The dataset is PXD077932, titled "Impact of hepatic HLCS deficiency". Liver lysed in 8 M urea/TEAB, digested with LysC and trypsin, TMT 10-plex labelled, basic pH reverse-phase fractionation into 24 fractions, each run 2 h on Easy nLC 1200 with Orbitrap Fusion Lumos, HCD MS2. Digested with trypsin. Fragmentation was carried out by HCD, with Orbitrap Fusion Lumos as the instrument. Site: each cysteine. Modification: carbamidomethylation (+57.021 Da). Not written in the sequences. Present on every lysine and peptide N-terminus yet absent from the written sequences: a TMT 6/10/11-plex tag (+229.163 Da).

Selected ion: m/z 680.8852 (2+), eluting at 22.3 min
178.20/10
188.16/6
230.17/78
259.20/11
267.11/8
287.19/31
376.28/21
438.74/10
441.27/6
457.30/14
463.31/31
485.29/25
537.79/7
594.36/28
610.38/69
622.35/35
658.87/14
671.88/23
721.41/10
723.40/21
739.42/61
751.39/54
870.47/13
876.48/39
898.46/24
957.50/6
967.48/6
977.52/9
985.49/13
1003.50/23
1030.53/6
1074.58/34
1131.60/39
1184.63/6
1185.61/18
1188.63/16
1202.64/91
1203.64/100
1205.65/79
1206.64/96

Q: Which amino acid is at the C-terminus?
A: Lysine, written K.

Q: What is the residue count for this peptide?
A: 8 residues in total.

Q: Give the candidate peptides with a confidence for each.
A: GPTHEFSK
Confidence: 0.99

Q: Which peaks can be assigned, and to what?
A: 230.17 cleaved tag, 259.20 a1, 267.11 internal HE, 287.19 b1, 376.28 y1, 438.74 y5++, 457.30 a3, 463.31 y2, 485.29 b3, 537.79 y7++, 594.36 a4, 610.38 y3, 622.35 b4, 671.88 precursor-H2O++, 721.41 y4-H2O, 723.40 a5, 739.42 y4, 751.39 b5, 870.47 a6, 876.48 y5, 898.46 b6, 957.50 a7, 967.48 b7-H2O, 977.52 y6, 985.49 b7, 1074.58 y7

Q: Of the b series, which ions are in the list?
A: b1, b3, b4, b5, b6 and b7.

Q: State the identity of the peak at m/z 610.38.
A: mz=610.38; ion=y3; description=the last 3 residues (FSK), charge 1+

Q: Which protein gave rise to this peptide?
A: Murinoglobulin-1 (Mug1, P28665), residues 109 to 116 (other genes whose proteins hold it: 1).

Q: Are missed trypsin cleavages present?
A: Zero missed sites.